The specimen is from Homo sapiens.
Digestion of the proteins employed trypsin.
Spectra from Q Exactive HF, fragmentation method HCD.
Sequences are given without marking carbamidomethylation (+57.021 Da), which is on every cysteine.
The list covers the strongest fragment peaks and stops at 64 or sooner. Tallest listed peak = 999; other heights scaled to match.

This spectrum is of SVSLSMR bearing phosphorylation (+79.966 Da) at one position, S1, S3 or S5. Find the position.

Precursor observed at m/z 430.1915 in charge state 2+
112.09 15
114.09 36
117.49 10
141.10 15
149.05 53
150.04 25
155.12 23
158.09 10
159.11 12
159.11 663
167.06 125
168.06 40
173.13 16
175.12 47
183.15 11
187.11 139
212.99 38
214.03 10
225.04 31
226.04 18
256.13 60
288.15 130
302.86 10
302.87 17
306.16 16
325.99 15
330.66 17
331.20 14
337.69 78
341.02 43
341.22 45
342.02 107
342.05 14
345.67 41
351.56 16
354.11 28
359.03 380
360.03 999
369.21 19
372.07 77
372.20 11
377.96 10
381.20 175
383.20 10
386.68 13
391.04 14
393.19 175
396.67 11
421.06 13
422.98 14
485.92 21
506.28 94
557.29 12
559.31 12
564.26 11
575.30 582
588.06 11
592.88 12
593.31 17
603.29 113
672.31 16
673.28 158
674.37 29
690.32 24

S3 fits b2 at 187.11, y6^2+ at 386.68 and y5 at 673.28; the alternative, S1, fails to. Compatible with b3 at 354.11, y3 at 393.19 and y4 at 506.28: S3. Not compatible: S5. The site turns out to be S3: SVS(+79.97)LSMR.

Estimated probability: 99%
Peak identities: y1 (175.12) | y2 (306.16) | y3 (393.19) | y4 (506.28) | y5 (673.28) | y6^2+ (386.68) | b2 (187.11) | b3 (354.11) | y1-17 (158.09) | y5-98 (575.30) | y5-98^2+ (288.15) | y6-98 (674.37) | y6-98^2+ (337.69) | b3-98 (256.13) | b4-98 (369.21) | a2 (159.11) | precursor-98^2+ (381.20) | imm R-17 (112.09)